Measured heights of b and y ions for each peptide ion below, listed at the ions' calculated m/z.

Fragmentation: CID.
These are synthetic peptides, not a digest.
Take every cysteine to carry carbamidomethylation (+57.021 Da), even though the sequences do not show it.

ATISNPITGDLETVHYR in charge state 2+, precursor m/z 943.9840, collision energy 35
286.176=4 b3
338.182=122 y2
373.208=16 b4
475.241=416 y3
487.251=40 b5
516.759=3 y8^2
545.270=9 y9^2
574.310=133 y4
584.304=32 b6
595.794=26 y10^2
652.336=40 y11^2
675.357=277 y5
697.388=42 b7
700.862=471 y12^2
757.884=189 y13^2
775.396=7 b15^2
798.436=58 b8
801.400=339 y14^2
804.400=190 y6
855.457=35 b9
856.928=12 b16^2
857.942=221 y15^2
908.465=55 y16^2
917.484=466 y7
970.484=68 b10
1032.511=161 y8
1083.568=19 b11
1089.532=649 y9
1190.580=574 y10
1212.611=58 b12
1303.664=106 y11
1313.658=20 b13
1400.717=999 y12
1412.727=57 b14
1514.760=84 y13
1549.786=91 b15
1601.792=41 y14
1712.849=70 b16
1714.876=28 y15

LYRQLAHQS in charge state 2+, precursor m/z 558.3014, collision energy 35
221.606=4 y4^2
234.108=42 y2
277.155=4 b2
278.148=2 y5^2
281.161=1 b4^2
342.177=2 y6^2
371.167=81 y3
373.221=1 b6^2
420.228=18 y7^2
433.256=37 b3
441.751=228 b7^2
442.204=228 y4
501.759=38 y8^2
505.780=999 b8^2
561.314=2 b4
674.398=81 b5
683.347=10 y6
745.436=186 b6
839.448=19 y7
882.494=273 b7
1002.512=2 y8
1010.553=2 b8

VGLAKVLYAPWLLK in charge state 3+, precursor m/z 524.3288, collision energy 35
157.097=17 b2
187.144=1 y3^2
235.160=21 b5^2
260.197=16 y2
270.181=37 b3
280.184=1 y4^2
328.710=550 y5^2
341.218=114 b4
341.237=114 b7^2
364.229=198 y6^2
373.281=31 y3
422.768=100 b8^2
445.760=109 y7^2
458.287=325 b9^2
469.313=38 b5
502.302=24 y8^2
551.837=4 y9^2
559.360=50 y4
568.382=43 b6
599.853=12 b11^2
615.884=46 y10^2
651.403=286 y11^2
656.395=999 b12^2
656.413=999 y5
681.466=149 b7
707.945=657 y12^2
712.937=20 b13^2
727.450=203 y6
736.455=858 y13^2
844.529=162 b8
890.513=136 y7
915.566=180 b9
1003.598=12 y8
1012.619=1 b10
1102.666=7 y9
1198.698=1 b11
1311.782=1 b12

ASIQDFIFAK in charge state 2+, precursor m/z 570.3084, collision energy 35
218.150=82 y2
272.160=45 b3
313.189=9 y5^2
365.218=486 y3
370.703=31 y6^2
400.219=170 b4
478.302=239 y4
491.274=999 y8^2
515.246=154 b5
534.790=253 y9^2
625.371=275 y5
662.314=101 b6
740.398=679 y6
775.398=294 b7
868.456=855 y7
922.467=92 b8
981.540=116 y8
993.504=227 b9
1068.572=15 y9

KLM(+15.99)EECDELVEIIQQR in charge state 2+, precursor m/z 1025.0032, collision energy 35
303.178=30 y2
389.222=33 b3
431.236=324 y3
518.264=38 b4
526.207=20 b8^2
544.320=480 y4
564.325=17 y9^2
632.283=37 b10^2
647.307=72 b5
657.404=559 y5
696.805=22 b11^2
701.853=23 y11^2
753.347=23 b12^2
766.375=23 y12^2
786.447=999 y6
807.338=61 b6
885.515=565 y7
904.414=92 y14^2
922.365=467 b7
937.947=54 b15^2
998.599=539 y8
1051.407=106 b8
1127.642=831 y9
1164.491=197 b9
1242.669=267 y10
1263.560=322 b10
1392.602=204 b11
1402.699=464 y11
1505.686=196 b12
1531.742=267 y12
1618.770=187 b13
1660.785=169 y13
1746.829=37 b14
1807.820=38 y14
1874.887=57 b15
1920.904=30 y15

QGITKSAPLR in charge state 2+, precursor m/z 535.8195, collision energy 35
175.119=121 y1
186.087=34 b2
264.661=3 b5^2
272.166=16 y5^2
288.203=112 y2
299.171=195 b3
308.177=2 b6^2
336.214=61 y6^2
385.256=344 y3
386.737=128 y7^2
392.222=20 b8^2
400.219=60 b4
443.279=116 y8^2
448.764=20 b9^2
456.293=272 y4
471.790=224 y9^2
543.325=999 y5
615.346=16 b6
671.420=329 y6
686.383=84 b7
772.468=532 y7
783.436=17 b8
885.552=84 y8
896.520=67 b9
942.573=56 y9

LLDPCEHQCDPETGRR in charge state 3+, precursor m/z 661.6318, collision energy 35
227.175=38 b2
245.148=33 y4^2
309.670=3 y5^2
331.220=14 y2
342.202=76 b3
358.196=753 y6^2
415.709=6 y7^2
433.197=12 b7^2
439.255=11 b4
489.289=27 y4
495.725=12 y8^2
497.227=27 b8^2
559.754=34 y9^2
577.242=10 b9^2
599.286=25 b5
618.332=42 y5
628.283=65 y10^2
634.755=92 b10^2
692.805=19 y11^2
715.385=78 y6
728.328=15 b6
772.820=16 y12^2
798.327=10 b13^2
821.346=999 y13^2
826.838=3 b14^2
830.411=4 y7
865.387=24 b7
878.860=695 y14^2
904.888=13 b15^2
935.402=52 y15^2
990.442=9 y8
993.446=8 b8
1118.501=5 y9
1153.476=4 b9
1255.560=1 y10
1268.503=119 b10
1494.599=2 b12

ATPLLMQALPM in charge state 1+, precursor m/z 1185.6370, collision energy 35
383.229=1 b4
496.313=5 b5
559.291=3 y5
627.353=11 b6
690.331=5 y6
755.412=28 b7
803.415=1 y7
826.449=129 b8
916.499=2 y8
939.533=999 b9
1013.552=22 y9
1036.586=23 b10